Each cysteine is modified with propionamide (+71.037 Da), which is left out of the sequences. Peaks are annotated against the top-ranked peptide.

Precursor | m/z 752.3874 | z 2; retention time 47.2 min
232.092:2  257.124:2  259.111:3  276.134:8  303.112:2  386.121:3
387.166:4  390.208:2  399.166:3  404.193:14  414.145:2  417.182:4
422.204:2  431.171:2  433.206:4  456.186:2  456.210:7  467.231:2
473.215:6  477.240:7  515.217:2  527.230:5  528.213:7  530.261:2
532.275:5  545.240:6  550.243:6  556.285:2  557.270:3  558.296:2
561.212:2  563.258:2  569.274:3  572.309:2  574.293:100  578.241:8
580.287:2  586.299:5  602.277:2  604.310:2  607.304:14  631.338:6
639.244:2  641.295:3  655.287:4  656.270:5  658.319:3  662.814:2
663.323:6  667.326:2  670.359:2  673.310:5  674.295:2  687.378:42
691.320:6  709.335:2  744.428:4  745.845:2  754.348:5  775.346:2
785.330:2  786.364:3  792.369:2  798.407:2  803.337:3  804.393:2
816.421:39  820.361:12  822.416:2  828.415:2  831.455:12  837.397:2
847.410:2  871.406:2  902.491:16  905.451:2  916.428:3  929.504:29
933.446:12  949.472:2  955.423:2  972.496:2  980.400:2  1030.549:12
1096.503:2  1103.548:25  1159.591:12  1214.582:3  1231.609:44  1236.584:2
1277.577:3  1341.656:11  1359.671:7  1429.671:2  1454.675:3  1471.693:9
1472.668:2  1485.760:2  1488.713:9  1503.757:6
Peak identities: [(433.206, "y3 +EER"), (532.275, "y4 +V"), (631.338, "y5 +V"), (744.428, "y6 +L"), (831.455, "y7 +S"), (902.491, "y8 +A"), (1030.549, "y9 +Q"), (1159.591, "y10 +E"), (232.092, "b3 +SGS"), (602.277, "b6 +IEQ"), (673.310, "b7 +A"), (972.496, "b10 +SLV"), (456.210, "b5-H2O"), (1503.757, "precursor")]
Best hit: SGSIEQASLVVEER, 0.90
Modifications: none; Calculated monoisotopic mass: 1502.7577 Da; Bonds covered: 9 of 13; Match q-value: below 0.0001; Source protein: Regulating synaptic membrane exocytosis protein 1 (RIMS1, Q86UR5); Protein's organism: Homo sapiens; Precursor neutral mass: 1502.760 Da; Residues the ladder does not order: S1-S3, E12-R14

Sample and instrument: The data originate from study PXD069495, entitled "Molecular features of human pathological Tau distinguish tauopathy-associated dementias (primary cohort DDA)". Sample origin: Homo sapiens. Enzyme used for proteolysis: trypsin. Instrument = timsTOF Pro.